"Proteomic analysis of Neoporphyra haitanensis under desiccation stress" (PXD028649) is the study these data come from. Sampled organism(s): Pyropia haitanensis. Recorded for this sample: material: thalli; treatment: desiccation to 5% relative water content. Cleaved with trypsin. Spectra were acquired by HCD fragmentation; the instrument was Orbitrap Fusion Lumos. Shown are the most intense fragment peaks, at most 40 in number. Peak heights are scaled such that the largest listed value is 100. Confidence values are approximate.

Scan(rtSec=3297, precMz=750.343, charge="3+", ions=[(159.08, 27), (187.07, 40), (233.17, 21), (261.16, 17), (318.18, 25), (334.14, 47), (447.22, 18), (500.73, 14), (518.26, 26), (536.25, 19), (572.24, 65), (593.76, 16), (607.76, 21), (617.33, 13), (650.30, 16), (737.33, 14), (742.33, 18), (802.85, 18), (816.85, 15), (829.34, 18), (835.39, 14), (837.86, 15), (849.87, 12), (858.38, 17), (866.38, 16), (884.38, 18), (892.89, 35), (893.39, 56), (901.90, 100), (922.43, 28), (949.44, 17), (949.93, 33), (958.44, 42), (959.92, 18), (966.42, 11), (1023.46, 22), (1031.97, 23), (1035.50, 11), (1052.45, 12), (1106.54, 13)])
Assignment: GEFLSNTQLDALSSMVAEGNK with a potassium ion in place of a proton (+37.956 Da) (unlocalised) (confidence 90%)
Identified fragments: {"y2+": 261.16, "y3+": 318.18, "y5+": 518.26, "y6+": 617.33, "y8+": 835.39, "y9+": 922.43, "y10+": 1035.50, "y11+": 1106.54, "y16++": 858.38, "y17++": 901.90, "y18++": 958.44, "y19++": 1031.97, "b2+": 187.07, "b3+": 334.14, "b4+": 447.22, "y14-NH3++": 742.33, "y16-NH3++": 849.87, "y17-H2O++": 892.89, "y17-NH3++": 893.39, "y18-H2O++": 949.44, "y18-NH3++": 949.93, "y19-NH3++": 1023.46, "a2+": 159.08}